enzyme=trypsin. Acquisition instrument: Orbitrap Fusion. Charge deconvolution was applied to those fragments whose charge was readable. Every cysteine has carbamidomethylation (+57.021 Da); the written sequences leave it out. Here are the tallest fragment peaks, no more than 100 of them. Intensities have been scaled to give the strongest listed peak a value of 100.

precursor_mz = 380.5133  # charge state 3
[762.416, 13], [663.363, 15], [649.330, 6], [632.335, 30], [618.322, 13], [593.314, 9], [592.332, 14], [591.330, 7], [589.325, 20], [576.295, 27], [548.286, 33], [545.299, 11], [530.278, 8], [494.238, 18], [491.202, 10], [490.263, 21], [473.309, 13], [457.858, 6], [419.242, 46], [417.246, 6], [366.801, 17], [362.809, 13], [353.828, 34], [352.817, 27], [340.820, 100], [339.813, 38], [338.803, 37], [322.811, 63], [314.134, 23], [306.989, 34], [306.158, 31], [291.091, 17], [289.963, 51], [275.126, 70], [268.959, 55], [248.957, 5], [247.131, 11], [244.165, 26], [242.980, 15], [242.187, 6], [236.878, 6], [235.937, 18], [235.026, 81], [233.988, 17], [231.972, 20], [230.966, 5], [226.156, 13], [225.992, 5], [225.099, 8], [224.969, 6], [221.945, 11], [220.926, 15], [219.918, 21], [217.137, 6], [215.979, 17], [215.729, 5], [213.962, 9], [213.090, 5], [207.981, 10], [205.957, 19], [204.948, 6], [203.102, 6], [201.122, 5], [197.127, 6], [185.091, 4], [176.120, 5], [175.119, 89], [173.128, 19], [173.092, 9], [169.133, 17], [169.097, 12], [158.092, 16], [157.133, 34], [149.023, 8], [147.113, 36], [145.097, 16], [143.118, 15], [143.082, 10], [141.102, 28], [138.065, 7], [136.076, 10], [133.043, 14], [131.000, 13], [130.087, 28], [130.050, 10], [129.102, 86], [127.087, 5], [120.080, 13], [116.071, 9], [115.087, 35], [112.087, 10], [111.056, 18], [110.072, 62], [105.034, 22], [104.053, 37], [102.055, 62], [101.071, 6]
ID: HHSETELMR
ID confidence: confident, 99%
Modifications: none | Error: -0.8 ppm | Matched intensity: 24% | Order not fixed by the main ion series: S3-E4
Ion assignments: [(175.12, "y1 +R"), (306.16, "y2 +M"), (419.24, "y3 +L"), (548.29, "y4 +E"), (649.33, "y5 +T"), (275.13, "b2 +HH"), (138.07, "b2 2+"), (491.20, "b4 +SE"), (158.09, "y1-NH3"), (530.28, "y4-H2O"), (247.13, "a2"), (102.06, "E immonium"), (104.05, "M immonium"), (110.07, "H immonium"), (112.09, "R-NH3 immonium"), (176.12, "y1 isotope")]